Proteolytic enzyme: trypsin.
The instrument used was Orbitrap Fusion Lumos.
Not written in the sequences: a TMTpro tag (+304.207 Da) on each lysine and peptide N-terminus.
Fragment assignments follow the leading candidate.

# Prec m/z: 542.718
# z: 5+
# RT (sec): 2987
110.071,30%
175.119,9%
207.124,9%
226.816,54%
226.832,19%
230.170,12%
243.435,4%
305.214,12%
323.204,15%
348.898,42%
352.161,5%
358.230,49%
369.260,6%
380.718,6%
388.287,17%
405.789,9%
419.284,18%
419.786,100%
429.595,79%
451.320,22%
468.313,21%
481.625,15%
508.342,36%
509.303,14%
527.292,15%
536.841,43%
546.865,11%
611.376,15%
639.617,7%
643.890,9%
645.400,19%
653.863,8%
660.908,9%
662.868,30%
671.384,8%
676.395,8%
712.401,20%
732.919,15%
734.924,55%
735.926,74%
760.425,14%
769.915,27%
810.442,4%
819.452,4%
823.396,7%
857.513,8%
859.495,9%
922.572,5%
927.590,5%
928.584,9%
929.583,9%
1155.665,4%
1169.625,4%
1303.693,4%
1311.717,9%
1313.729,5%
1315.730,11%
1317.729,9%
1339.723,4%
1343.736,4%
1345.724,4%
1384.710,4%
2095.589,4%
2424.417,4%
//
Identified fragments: 110.071: immonium H, 305.214: whole tag, 323.204: y3++, 352.161: int(HVN(+0.98)), 358.230: b4+++, 380.718: y4++, 419.786: b2++, 429.595: b6+++, 451.320: y1, 468.313: b3++, 481.625: b8+++, 508.342: y2, 527.292: y7++, 536.841: b4++, 643.890: b6++, 645.400: y3, 653.863: y10-H2O++, 662.868: y10++, 712.401: y11++, 760.425: y4, 769.915: y12++, 810.442: y13-H2O++, 819.452: y13++, 857.513: b11++, 859.495: y5
Possible peptides:
- TKPHVN(+0.98)VGTIGHVDHGK 99%
Matched intensity: 53%; Bonds covered: 14 of 16; Precursor neutral mass: 2708.554 Da